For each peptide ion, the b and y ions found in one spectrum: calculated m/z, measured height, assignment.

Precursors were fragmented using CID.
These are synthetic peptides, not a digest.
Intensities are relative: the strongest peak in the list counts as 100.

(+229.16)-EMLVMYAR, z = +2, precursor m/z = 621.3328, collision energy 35
1067.547 = 30% b(7)
996.510 = 40% b(6)
883.453 = 55% y(7)
833.446 = 100% b(5)
752.412 = 24% y(6)
702.406 = 84% b(4)
639.328 = 19% y(5)
603.337 = 46% b(3)
540.260 = 14% y(4)
490.253 = 26% b(2)
409.219 = 6% y(3)
376.710 = 5% y(6)^2+
359.213 = 31% b(1)
246.156 = 2% y(2)
175.119 = 3% y(1)

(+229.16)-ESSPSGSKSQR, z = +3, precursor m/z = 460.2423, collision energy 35
861.415 = 24% b(7)
846.443 = 3% y(8)
774.383 = 17% b(6)
749.390 = 21% y(7)
717.362 = 17% b(5)
662.358 = 34% y(6)
605.337 = 17% y(5)
602.804 = 12% b(10)^2+
538.775 = 7% b(9)^2+
533.277 = 100% b(3)
518.305 = 24% y(4)
510.757 = 7% y(10)^2+
446.245 = 26% b(2)
423.725 = 52% y(8)^2+
390.210 = 83% y(3)
375.199 = 10% y(7)^2+
359.213 = 17% b(1)
331.683 = 36% y(6)^2+
303.178 = 16% y(2)
259.656 = 10% y(4)^2+
175.119 = 19% y(1)

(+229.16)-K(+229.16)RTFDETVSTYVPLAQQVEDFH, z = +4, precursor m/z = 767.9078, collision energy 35
1183.574 = 25% y(10)
1148.141 = 3% b(16)^2+
1086.521 = 2% y(9)
1084.112 = 3% b(15)^2+
1048.593 = 3% b(14)^2+
973.437 = 6% y(8)
971.851 = 11% b(21)^3+
943.525 = 100% b(12)^2+
922.829 = 6% b(20)^3+
902.400 = 7% y(7)
893.991 = 22% b(11)^2+
884.486 = 56% b(19)^3+
841.472 = 31% b(18)^3+
812.459 = 5% b(10)^2+
808.449 = 28% b(17)^3+
774.342 = 1% y(6)
743.529 = 1% b(2)
723.357 = 12% y(12)^2+
723.077 = 9% b(15)^3+
718.419 = 5% b(8)^2+
699.398 = 17% b(14)^3+
661.703 = 6% b(13)^3+
646.283 = 8% y(5)
641.825 = 5% y(11)^2+
629.352 = 86% b(12)^3+
596.330 = 16% b(11)^3+
592.291 = 29% y(10)^2+
587.428 = 3% b(1)
553.840 = 1% b(5)^2+
547.215 = 6% y(4)
541.975 = 4% b(10)^3+
418.172 = 5% y(3)
387.674 = 1% y(6)^2+
303.145 = 3% y(2)

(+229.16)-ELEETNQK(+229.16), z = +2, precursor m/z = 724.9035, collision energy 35
1090.594 = 95% y(7)
1073.531 = 45% b(7)
977.510 = 72% y(6)
945.473 = 25% b(6)
848.468 = 82% y(5)
831.430 = 39% b(5)
730.382 = 16% b(4)
719.425 = 57% y(4)
618.377 = 44% y(3)
601.339 = 100% b(3)
545.801 = 3% y(7)^2+
504.334 = 34% y(2)
489.259 = 2% y(6)^2+
472.297 = 38% b(2)
376.276 = 46% y(1)
360.216 = 7% y(4)^2+
359.213 = 81% b(1)

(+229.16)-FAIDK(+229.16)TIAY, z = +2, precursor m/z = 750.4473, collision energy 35
1134.692 = 1% b(6)
1123.656 = 19% y(8)
1052.619 = 12% y(7)
1033.645 = 1% b(5)
939.535 = 16% y(6)
824.508 = 55% y(5)
676.387 = 67% b(4)
659.910 = 100% b(8)^2+
624.392 = 95% b(7)^2+
567.850 = 57% b(6)^2+
561.360 = 10% b(3)
517.326 = 15% b(5)^2+
448.276 = 15% b(2)
377.239 = 12% b(1)

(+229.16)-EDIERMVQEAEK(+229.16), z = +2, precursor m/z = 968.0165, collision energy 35
1576.820 = 8% y(11)
1559.757 = 26% b(11)
1461.793 = 11% y(10)
1430.715 = 11% b(10)
1359.678 = 21% b(9)
1348.709 = 7% y(9)
1230.635 = 9% b(8)
1219.667 = 16% y(8)
1102.576 = 14% b(7)
1063.566 = 17% y(7)
1003.508 = 5% b(6)
932.525 = 14% y(6)
872.468 = 9% b(5)
833.457 = 17% y(5)
788.914 = 38% y(11)^2+
780.382 = 16% b(11)^2+
731.400 = 100% y(10)^2+
716.366 = 19% b(4)
715.861 = 9% b(10)^2+
705.398 = 10% y(4)
680.342 = 6% b(9)^2+
674.858 = 6% y(9)^2+
615.821 = 21% b(8)^2+
610.337 = 20% y(8)^2+
587.324 = 12% b(3)
576.355 = 24% y(3)
551.792 = 2% b(7)^2+
505.318 = 14% y(2)
502.258 = 3% b(6)^2+
474.240 = 23% b(2)
376.276 = 41% y(1)
359.213 = 5% b(1)

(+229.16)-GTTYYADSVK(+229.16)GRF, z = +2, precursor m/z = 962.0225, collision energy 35
1636.853 = 2% y(12)
1601.858 = 2% b(11)
1544.836 = 2% b(10)
1535.806 = 4% y(11)
1434.758 = 6% y(10)
1271.695 = 9% y(9)
1187.578 = 2% b(9)
1108.631 = 8% y(8)
1088.510 = 3% b(8)
1037.594 = 7% y(7)
1001.478 = 91% b(7)
922.567 = 100% y(6)
886.451 = 10% b(6)
879.483 = 23% b(12)^2+
835.535 = 3% y(5)
818.930 = 1% y(12)^2+
815.414 = 16% b(5)
801.432 = 4% b(11)^2+
772.922 = 5% b(10)^2+
768.406 = 3% y(11)^2+
736.467 = 5% y(4)
717.883 = 1% y(10)^2+
652.350 = 12% b(4)
489.287 = 7% b(3)
461.787 = 4% y(6)^2+
388.239 = 4% b(2)
379.209 = 2% y(3)

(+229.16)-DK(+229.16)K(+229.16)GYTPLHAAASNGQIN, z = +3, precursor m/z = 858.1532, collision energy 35
1192.607 = 12% y(12)
1164.157 = 35% b(16)^2+
1114.631 = 18% y(17)^2+
1100.128 = 24% b(15)^2+
1071.617 = 41% b(14)^2+
1014.596 = 12% b(13)^2+
982.470 = 12% y(10)
971.080 = 100% b(12)^2+
936.002 = 100% y(16)^2+
900.043 = 88% b(10)^2+
864.524 = 35% b(9)^2+
795.995 = 59% b(8)^2+
774.374 = 12% y(8)
757.373 = 6% y(15)^2+
739.453 = 100% b(7)^2+
703.337 = 6% y(7)
690.926 = 35% b(6)^2+
647.331 = 47% y(13)^2+
640.403 = 24% b(5)^2+
345.197 = 12% b(1)

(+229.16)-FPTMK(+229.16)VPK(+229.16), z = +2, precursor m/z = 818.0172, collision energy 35
1259.759 = 39% b(7)
1258.796 = 92% y(7)
1162.706 = 60% b(6)
1161.743 = 9% y(6)
1063.637 = 32% b(5)
1060.695 = 7% y(5)
929.655 = 13% y(4)
706.380 = 6% b(4)
630.383 = 52% b(7)^2+
629.901 = 100% y(7)^2+
581.857 = 16% b(6)^2+
575.339 = 6% b(3)
572.397 = 14% y(3)
532.322 = 11% b(5)^2+
530.851 = 6% y(5)^2+
474.291 = 15% b(2)
473.328 = 83% y(2)
465.331 = 3% y(4)^2+
377.239 = 39% b(1)
376.276 = 16% y(1)

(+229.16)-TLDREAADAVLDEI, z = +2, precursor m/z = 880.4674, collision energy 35
1499.790 = 1% b(12)
1429.717 = 1% y(13)
1384.763 = 2% b(11)
1271.679 = 6% b(10)
1201.606 = 7% y(11)
1172.611 = 3% b(9)
1101.574 = 8% b(8)
986.547 = 1% b(7)
916.462 = 1% y(9)
915.510 = 1% b(6)
845.425 = 2% y(8)
844.473 = 13% b(5)
814.920 = 100% b(13)^2+
774.388 = 1% y(7)
750.399 = 59% b(12)^2+
715.430 = 60% b(4)
692.885 = 13% b(11)^2+
659.361 = 1% y(6)
658.820 = 2% y(12)^2+
636.343 = 21% b(10)^2+
601.307 = 4% y(11)^2+
586.809 = 20% b(9)^2+
559.329 = 8% b(3)
551.291 = 30% b(8)^2+
493.777 = 1% b(7)^2+
444.302 = 1% b(2)
331.218 = 1% b(1)

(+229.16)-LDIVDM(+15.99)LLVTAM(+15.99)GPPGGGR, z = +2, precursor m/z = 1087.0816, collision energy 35
1388.703 = 38% y(14)
1257.733 = 50% b(9)
1158.664 = 25% b(8)
1128.583 = 12% y(12)
1045.580 = 62% b(7)
1015.499 = 25% y(11)
916.431 = 62% y(10)
815.383 = 25% y(9)
785.461 = 100% b(5)
670.434 = 25% b(4)
597.310 = 25% y(7)
571.365 = 25% b(3)
540.289 = 12% y(6)
458.281 = 50% b(2)

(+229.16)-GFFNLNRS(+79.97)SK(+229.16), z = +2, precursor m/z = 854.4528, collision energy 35
1421.714 = 3% y(9)
1332.630 = 5% b(9)
1274.646 = 7% y(8)
1127.577 = 12% y(7)
1078.599 = 32% b(7)
1013.534 = 13% y(6)
922.498 = 12% b(6)
900.450 = 9% y(5)
808.456 = 46% b(5)
786.407 = 15% y(4)
711.361 = 13% y(9)^2+
695.371 = 33% b(4)
666.819 = 100% b(9)^2+
637.826 = 17% y(8)^2+
630.306 = 19% y(3)
623.303 = 5% b(8)^2+
581.328 = 20% b(3)
564.292 = 2% y(7)^2+
539.803 = 5% b(7)^2+
507.271 = 1% y(6)^2+
463.308 = 66% y(2)
434.260 = 9% b(2)
376.276 = 85% y(1)
287.192 = 6% b(1)